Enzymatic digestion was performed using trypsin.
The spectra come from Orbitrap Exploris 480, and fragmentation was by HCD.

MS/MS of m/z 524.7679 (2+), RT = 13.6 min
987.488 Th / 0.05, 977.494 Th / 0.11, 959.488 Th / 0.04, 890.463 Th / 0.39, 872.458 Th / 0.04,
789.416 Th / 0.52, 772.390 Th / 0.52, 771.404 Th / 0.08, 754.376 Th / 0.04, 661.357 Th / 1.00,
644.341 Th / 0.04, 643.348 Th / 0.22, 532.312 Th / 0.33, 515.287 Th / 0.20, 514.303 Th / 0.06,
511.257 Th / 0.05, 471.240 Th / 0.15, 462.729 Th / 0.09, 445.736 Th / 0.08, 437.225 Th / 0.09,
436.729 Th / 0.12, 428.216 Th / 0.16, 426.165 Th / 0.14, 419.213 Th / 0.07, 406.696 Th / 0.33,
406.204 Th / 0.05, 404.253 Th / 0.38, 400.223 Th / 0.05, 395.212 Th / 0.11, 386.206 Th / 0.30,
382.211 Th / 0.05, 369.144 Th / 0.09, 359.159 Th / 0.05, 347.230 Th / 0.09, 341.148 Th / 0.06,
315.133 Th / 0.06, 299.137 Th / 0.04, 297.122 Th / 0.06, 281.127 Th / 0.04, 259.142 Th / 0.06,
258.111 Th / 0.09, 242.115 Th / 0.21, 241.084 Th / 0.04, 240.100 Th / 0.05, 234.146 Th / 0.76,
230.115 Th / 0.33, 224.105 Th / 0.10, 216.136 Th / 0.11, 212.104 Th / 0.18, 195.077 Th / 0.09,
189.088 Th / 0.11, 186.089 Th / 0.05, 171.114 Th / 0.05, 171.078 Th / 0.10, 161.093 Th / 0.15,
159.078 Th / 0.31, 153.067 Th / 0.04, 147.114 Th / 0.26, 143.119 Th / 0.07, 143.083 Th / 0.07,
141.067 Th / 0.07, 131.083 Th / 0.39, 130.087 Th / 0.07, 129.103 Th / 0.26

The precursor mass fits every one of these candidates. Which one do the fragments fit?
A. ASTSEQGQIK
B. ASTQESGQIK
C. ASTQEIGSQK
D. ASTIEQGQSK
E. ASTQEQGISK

E

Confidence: 0.99
Assignments:
129.103,y1-H2O
130.087,y1-NH3
131.083,a2
141.067,b2-H2O
143.119,GI-CO internal
147.114,y1
159.078,b2
161.093,ST-CO internal
171.078,ST-H2O internal
171.114,GI internal
186.089,QG internal
189.088,ST internal
212.104,TQ-H2O internal
216.136,y2-H2O
230.115,TQ internal
234.146,y2
240.100,QE-H2O internal
242.115,b3-H2O
258.111,QE internal
297.122,EQG-H2O internal
315.133,EQG internal
341.148,TQE-H2O internal
347.230,y3
359.159,TQE internal
386.206,y7-H2O++
395.212,y7++
404.253,y4
428.216,EQGI internal
436.729,y8-H2O++
437.225,y8-NH3++
445.736,y8++
514.303,y5-H2O
515.287,y5-NH3
532.312,y5
643.348,y6-H2O
661.357,y6
771.404,y7-H2O
772.390,y7-NH3
789.416,y7
872.458,y8-H2O
890.463,y8
959.488,y9-H2O
977.494,y9